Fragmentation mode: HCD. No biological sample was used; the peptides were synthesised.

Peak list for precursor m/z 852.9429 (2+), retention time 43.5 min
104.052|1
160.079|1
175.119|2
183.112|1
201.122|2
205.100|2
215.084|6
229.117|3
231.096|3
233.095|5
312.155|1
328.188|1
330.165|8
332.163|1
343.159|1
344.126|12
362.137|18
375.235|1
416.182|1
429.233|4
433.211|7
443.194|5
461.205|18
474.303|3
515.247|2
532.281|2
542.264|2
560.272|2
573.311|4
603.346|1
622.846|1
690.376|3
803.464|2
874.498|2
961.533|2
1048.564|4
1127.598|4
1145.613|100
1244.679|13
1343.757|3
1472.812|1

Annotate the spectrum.
175.119 -> y1+ +R, 375.235 -> y3+ +SL, 474.303 -> y4+ +V, 603.346 -> y5+ +E, 690.376 -> y6+ +S, 803.464 -> y7+ +L, 874.498 -> y8+ +A, 961.533 -> y9+ +S, 1048.564 -> y10+ +S, 1145.613 -> y11+ +P, 573.311 -> y11++, 1244.679 -> y12+ +V, 622.846 -> y12++, 1343.757 -> y13+ +V, 233.095 -> b2+ +MT, 362.137 -> b3+ +E, 461.205 -> b4+ +V, 560.272 -> b5+ +V, 1127.598 -> y11-H2O+, 215.084 -> b2-H2O+, 344.126 -> b3-H2O+, 443.194 -> b4-H2O+, 542.264 -> b5-H2O+, 205.100 -> a2+, 433.211 -> a4+, 532.281 -> a5+, 183.112 -> int LS-H2O, 201.122 -> int LS, 229.117 -> int EV, 231.096 -> int TE, 312.155 -> int TEV-H2O, 328.188 -> int EVV, 330.165 -> int TEV, 343.159 -> int PSSA, 429.233 -> int TEVV, 104.052 -> immonium M

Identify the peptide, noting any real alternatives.
MTEVVPSSALSEVSLR
Confidence in the match: 0.99

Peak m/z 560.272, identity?
The ion observed at m/z 560.272 is b5+. It represents the first 5 residues (MTEVV), charge 1+.

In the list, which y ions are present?
y1, y3, y4, y5, y6, y7, y8, y9, y10, y11, y12 and y13.

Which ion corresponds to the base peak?
The signal at m/z 1145.613 corresponds to y11+, namely the last 11 residues (PSSALSEVSLR), charge 1+.